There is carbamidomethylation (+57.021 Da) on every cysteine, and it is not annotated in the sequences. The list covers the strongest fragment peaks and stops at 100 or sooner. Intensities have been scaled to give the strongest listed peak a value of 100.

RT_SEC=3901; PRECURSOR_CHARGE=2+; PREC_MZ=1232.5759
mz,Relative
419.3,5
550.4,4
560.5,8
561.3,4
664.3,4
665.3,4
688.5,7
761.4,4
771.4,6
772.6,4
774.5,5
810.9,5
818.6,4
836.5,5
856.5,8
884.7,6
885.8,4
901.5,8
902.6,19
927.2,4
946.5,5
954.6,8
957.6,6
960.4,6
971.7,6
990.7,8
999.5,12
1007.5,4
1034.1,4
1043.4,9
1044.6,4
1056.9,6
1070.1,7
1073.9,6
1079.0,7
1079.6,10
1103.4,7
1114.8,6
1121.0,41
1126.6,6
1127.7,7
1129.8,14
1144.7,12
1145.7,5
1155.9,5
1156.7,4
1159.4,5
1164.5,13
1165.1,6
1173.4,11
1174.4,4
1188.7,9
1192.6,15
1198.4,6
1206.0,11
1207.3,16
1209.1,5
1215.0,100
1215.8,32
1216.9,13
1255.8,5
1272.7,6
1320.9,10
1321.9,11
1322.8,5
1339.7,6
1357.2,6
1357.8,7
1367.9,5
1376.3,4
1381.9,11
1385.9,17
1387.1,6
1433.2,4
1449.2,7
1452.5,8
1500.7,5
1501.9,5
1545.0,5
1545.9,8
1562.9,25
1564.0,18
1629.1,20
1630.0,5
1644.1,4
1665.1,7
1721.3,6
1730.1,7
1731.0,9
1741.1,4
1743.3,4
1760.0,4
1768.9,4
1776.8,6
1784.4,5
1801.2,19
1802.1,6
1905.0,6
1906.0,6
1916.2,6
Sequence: MSDLLQDVNQQLDQTANTLEST
Certainty: 99%
Chemical formula: C100H166N28O42S | Error: -2.5 ppm | Bonds covered: 11 of 21 | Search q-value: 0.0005 | Protein's organism: Bacillus subtilis | Observed mass: 2463.137 Da
Assigned peaks: 550.4 [y5+], 664.3 [y6+], 836.5 [y8+], 1079.6 [y10+], 1192.6 [y11+], 1320.9 [y12+], 1562.9 [y14+], 1776.8 [y16+], 1905.0 [y17+], 560.5 [b5+], 688.5 [b6+], 902.6 [b8+], 1144.7 [b10+], 1272.7 [b11+], 1385.9 [b12+], 1500.7 [b13+], 1629.1 [b14+], 1730.1 [b15+], 1801.2 [b16+], 818.6 [y8-H2O+], 1545.9 [y14-NH3+], 1644.1 [y15-H2O+], 1760.0 [y16-NH3+], 884.7 [b8-H2O+], 999.5 [b9-NH3+], 1126.6 [b10-H2O+], 1127.7 [b10-NH3+], 1255.8 [b11-NH3+], 1367.9 [b12-H2O+], 419.3 [a4+], 1357.8 [a12+], 561.3 [b5+ 13C], 885.8 [b8-H2O+ 13C], 1145.7 [b10+ 13C], 1387.1 [b12+ 13C], 1501.9 [b13+ 13C], 1564.0 [y14+ 13C], 1630.0 [b14+ 13C], 1731.0 [b15+ 13C], 1802.1 [b16+ 13C], 1906.0 [y17+ 13C]

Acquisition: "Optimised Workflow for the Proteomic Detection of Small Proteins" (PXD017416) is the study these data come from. Sample from Bacillus subtilis subsp. subtilis str. 168. Recorded for this sample: strain: 168 trp+; material: cells (intracellular proteins); extract: Lys-C digest; method: LTQ Orbitrap Elite, CID. Precursor fragmentation: CID. Fragment m/z values are accurate only to about 0.5.